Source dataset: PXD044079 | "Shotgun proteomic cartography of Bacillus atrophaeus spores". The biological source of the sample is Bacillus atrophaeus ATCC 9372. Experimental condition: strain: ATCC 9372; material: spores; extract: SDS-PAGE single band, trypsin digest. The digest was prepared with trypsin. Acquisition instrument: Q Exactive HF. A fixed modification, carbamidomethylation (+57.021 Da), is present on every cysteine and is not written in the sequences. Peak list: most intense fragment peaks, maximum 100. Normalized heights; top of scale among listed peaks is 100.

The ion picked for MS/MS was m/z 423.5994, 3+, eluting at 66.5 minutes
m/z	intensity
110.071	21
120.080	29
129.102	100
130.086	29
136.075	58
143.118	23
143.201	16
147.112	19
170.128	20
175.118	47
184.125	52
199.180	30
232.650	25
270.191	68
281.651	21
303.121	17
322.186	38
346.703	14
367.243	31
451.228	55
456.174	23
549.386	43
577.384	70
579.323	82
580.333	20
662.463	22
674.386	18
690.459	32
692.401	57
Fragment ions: y1 (175.118), y2 (322.186), y3 (451.228), y4 (579.323), y5 (692.401), y5 2+ (346.703), b2 (270.191), b3 (367.243), b3 2+ (184.125), b4 2+ (232.650), b5 (577.384), b6 (690.459), y4-NH3 2+ (281.651), a5 (549.386), imm. F (120.080)
Best match: RLPPLLKEFR (very strong, 99%)
Mods: none; Molecular formula: C60H101N17O13; Calculated monoisotopic mass: 1267.7765 Da; Observed mass: 1267.776 Da; Order taken from the database: R1-L2